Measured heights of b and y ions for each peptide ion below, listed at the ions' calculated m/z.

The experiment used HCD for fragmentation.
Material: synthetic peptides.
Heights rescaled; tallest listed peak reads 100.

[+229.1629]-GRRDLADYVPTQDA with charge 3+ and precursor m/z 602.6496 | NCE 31
	(205.082,16) y2+
	(300.201,1) b3++
	(333.140,5) y3+
	(357.714,3) b4++
	(449.775,1) b6++
	(507.288,44) b7++
	(531.241,14) y5+
	(588.820,40) b8++
	(638.354,100) b9++
	(686.880,2) b10++
	(737.404,21) b11++
	(801.433,18) b12++
	(858.947,3) b13++

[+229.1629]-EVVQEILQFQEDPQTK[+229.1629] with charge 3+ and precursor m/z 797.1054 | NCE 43
	(351.721,5) y4++
	(359.213,23) b1+
	(376.276,25) y1+
	(458.281,39) b2+
	(477.323,36) y2+
	(557.350,50) b3+
	(605.382,11) y3+
	(685.408,46) b4+
	(702.435,76) y4+
	(814.451,100) b5+
	(817.462,7) y5+
	(927.535,27) b6+
	(946.504,5) y6+
	(1040.619,8) b7+
	(1074.563,2) y7+
	(1168.677,2) b8+
	(1221.631,1) y8+

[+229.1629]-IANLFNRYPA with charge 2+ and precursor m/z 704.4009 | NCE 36
	(187.108,58) y2+
	(343.254,64) b1+
	(350.171,10) y3+
	(414.291,20) b2+
	(506.272,6) y4+
	(528.334,34) b3+
	(529.819,100) b7++
	(611.351,23) b8++
	(620.315,6) y5+
	(641.418,47) b4+
	(659.877,7) b9++
	(767.383,11) y6+
	(788.487,23) b5+
	(880.468,8) y7+
	(902.530,11) b6+
	(994.510,15) y8+
	(1058.631,2) b7+
	(1065.548,46) y9+
	(1221.694,1) b8+

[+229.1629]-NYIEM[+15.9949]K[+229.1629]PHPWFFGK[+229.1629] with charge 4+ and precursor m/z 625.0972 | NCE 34
	(376.276,14) y1+
	(433.297,71) y2+
	(496.608,29) b8+++
	(505.787,71) y6++
	(507.276,14) b2+
	(580.366,100) y3+
	(590.985,36) b10+++
	(620.361,14) b3+
	(627.352,50) b6++
	(640.008,29) b11+++
	(689.031,7) b12+++
	(727.434,100) y4+
	(744.408,93) b8++
	(749.403,7) b4+
	(913.513,14) y5+
	(1010.566,14) y6+

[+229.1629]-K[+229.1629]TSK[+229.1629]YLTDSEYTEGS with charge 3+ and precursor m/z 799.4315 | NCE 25
	(106.050,23) y1+
	(163.071,31) y2+
	(292.114,31) y3+
	(294.218,8) b1++
	(393.162,38) y4+
	(556.225,23) y5+
	(566.886,15) b4++
	(648.418,8) b5++
	(704.960,31) b6++
	(772.300,15) y7+
	(812.997,100) b8++
	(921.035,69) b10++
	(1002.566,69) b11++
	(1053.090,46) b12++
	(1117.612,15) b13++

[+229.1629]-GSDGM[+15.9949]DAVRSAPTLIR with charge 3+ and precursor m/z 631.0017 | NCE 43
	(175.119,100) y1+
	(287.192,9) b1+
	(288.203,7) y2+
	(300.197,5) y5++
	(374.224,5) b2+
	(401.287,5) y3+
	(457.283,8) y8++
	(489.251,53) b3+
	(502.335,5) y4+
	(506.817,4) y9++
	(542.335,93) y10++
	(546.272,29) b4+
	(599.388,35) y5+
	(599.849,10) y11++
	(611.290,1) b10++
	(646.809,5) b11++
	(745.859,5) b13++
	(757.457,45) y7+
	(808.334,7) b6+
	(879.372,2) b7+

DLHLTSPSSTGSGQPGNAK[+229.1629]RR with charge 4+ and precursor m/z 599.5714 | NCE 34
	(175.119,40) y1+
	(343.216,13) y7+++
	(366.177,100) b3+
	(426.217,4) b8++
	(433.920,4) y10+++
	(452.927,6) y11+++
	(479.261,29) b4+
	(486.609,17) y12+++
	(514.320,72) y7++
	(515.620,5) y13+++
	(576.982,26) y15+++
	(578.349,5) y8++
	(580.309,19) b5+
	(605.992,5) y16+++
	(606.860,29) y9++
	(639.675,4) y17+++
	(650.376,31) y10++
	(667.341,29) b6+
	(678.887,100) y11++
	(729.410,34) y12++
	(772.926,33) y13++
	(816.442,27) y14++
	(851.426,5) b8+
	(864.969,14) y15++
	(908.485,5) y16++

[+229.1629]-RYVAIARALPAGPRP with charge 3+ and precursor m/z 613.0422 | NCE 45
	(116.071,52) y1+
	(193.639,7) b1++
	(297.672,14) y6++
	(324.705,10) b3++
	(360.224,19) b4++
	(386.271,20) b1+
	(416.766,12) b5++
	(426.246,13) y4+
	(452.284,14) b6++
	(497.283,40) y5+
	(530.335,23) b7++
	(565.853,12) b8++
	(594.336,100) y6+
	(706.440,14) b11++
	(707.420,25) y7+
	(719.440,19) b4+
	(726.428,37) y14++
	(734.951,51) b12++
	(778.457,48) y8+
	(783.478,32) b13++
	(903.561,13) b6+

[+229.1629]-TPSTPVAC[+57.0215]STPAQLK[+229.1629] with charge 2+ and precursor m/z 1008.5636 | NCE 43
	(331.218,100) b1+
	(376.276,66) y1+
	(428.271,2) b2+
	(489.360,33) y2+
	(515.303,23) b3+
	(616.350,25) b4+
	(688.456,6) y4+
	(785.508,43) y5+
	(812.472,8) b6+
	(883.509,5) b7+
	(886.556,4) y6+
	(973.588,4) y7+
	(1043.539,2) b8+
	(1130.571,2) b9+
	(1133.619,3) y8+
	(1204.656,4) y9+
	(1231.619,1) b10+
	(1400.777,2) y11+

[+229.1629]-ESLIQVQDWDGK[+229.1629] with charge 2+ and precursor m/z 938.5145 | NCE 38
	(359.213,28) b1+
	(376.276,11) y1+
	(433.297,100) y2+
	(446.245,42) b2+
	(548.324,15) y3+
	(559.329,59) b3+
	(672.413,38) b4+
	(734.403,30) y4+
	(800.472,38) b5+
	(849.430,13) y5+
	(899.540,13) b6+
	(977.489,11) y6+
	(1027.599,5) b7+
	(1076.557,9) y7+
	(1142.625,11) b8+
	(1204.616,6) y8+
	(1317.700,4) y9+
	(1443.732,3) b10+
	(1517.816,2) y11+